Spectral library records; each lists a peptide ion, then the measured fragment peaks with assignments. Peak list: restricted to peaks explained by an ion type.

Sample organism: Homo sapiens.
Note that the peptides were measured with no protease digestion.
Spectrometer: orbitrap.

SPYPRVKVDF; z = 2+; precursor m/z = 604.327
84.081 20 imm K-NH3
120.081 42 imm F
136.076 100 imm Y
157.097 21 a2
166.086 13 y1
185.092 21 b2
263.103 9 y2-H2O
281.114 12 y2
348.157 7 b3
481.326 4 int PRVK
695.421 19 int PRVKVD
828.475 20 b7
860.500 48 y7
909.525 9 b8-H2O
927.538 25 b8
1023.566 16 y8
1042.569 35 b9
1120.617 16 y9
1207.654 97 precursor
Confidence: 99%